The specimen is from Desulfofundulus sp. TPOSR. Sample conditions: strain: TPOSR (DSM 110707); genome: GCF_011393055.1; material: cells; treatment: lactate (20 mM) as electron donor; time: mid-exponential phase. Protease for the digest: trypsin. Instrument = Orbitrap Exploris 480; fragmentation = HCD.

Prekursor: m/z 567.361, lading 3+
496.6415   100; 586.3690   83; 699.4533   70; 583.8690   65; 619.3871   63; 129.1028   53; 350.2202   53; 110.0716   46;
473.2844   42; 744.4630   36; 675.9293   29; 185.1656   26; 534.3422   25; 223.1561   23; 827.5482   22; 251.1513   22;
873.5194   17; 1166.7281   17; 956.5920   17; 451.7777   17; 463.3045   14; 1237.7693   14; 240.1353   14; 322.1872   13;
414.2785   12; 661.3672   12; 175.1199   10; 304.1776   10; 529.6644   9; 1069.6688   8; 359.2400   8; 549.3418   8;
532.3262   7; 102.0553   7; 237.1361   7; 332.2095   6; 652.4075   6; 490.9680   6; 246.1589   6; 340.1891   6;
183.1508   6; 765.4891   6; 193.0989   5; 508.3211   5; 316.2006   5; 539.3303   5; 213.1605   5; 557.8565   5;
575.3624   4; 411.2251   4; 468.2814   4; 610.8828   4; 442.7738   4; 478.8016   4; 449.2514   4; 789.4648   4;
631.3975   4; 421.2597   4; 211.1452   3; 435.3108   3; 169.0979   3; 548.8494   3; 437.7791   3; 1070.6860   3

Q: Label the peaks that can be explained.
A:
  175.1199 y1+ +R
  246.1589 y2+ +A
  359.2400 y3+ +I
  473.2844 y4+ +N
  586.3690 y5+ +L
  699.4533 y6+ +L
  827.5482 y7+ +K
  414.2785 y7++
  956.5920 y8+ +E
  478.8016 y8++
  1069.6688 y9+ +L
  1166.7281 y10+ +P
  583.8690 y10++
  1237.7693 y11+ +A
  619.3871 y11++
  675.9293 y12++ +I
  496.6415 y13+++ +H
  529.6644 y14+++ +V
  213.1605 b2+ +LV
  350.2202 b3+ +H
  463.3045 b4+ +I
  534.3422 b5+ +A
  631.3975 b6+ +P
  316.2006 b6++
  873.5194 b8+ +LE
  557.8565 b10++ +KL
  332.2095 b3-H2O+
  548.8494 b10-H2O++
  549.3418 b10-NH3++
  185.1656 a2+
  435.3108 a4+
  169.0979 internal AP
  183.1508 internal PL-CO
  211.1452 internal PL
  223.1561 internal HI-CO
  237.1361 internal VH
  251.1513 internal HI
  322.1872 internal HIA
  340.1891 internal PLE
  411.2251 internal APLE
  421.2597 internal VHIA
  468.2814 internal PLEK
  102.0553 imm E
  110.0716 imm H

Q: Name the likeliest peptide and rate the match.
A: {"LVHIAPLEKLLNIAR": "99%"}